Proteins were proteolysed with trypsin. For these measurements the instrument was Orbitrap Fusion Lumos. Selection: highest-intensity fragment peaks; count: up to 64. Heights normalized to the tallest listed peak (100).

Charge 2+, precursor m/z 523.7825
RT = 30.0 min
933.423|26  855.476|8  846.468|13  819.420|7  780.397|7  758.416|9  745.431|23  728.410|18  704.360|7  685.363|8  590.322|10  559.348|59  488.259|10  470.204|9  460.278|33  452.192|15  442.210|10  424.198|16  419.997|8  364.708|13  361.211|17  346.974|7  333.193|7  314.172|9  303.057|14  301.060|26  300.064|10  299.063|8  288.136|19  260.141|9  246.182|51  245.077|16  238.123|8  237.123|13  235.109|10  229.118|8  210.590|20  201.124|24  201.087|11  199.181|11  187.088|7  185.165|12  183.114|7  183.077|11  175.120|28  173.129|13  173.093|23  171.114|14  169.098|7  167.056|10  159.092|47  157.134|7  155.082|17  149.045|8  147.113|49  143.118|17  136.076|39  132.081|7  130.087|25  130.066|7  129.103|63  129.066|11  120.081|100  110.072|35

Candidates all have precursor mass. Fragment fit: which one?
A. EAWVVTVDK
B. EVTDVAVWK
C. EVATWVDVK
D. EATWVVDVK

D = EATWVVDVK.

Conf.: very high
Ions assigned: 129.103 -> y1-H2O, 130.087 -> y1-NH3, 147.113 -> y1, 159.092 -> imm(W), 173.093 -> a2, 183.077 -> b2-H2O, 201.087 -> b2, 246.182 -> y2, 314.172 -> int(VVD), 361.211 -> y3, 364.708 -> y6-NH3²⁺, 460.278 -> y4, 470.204 -> b4-H2O, 559.348 -> y5, 728.410 -> y6-NH3, 745.431 -> y6, 846.468 -> y7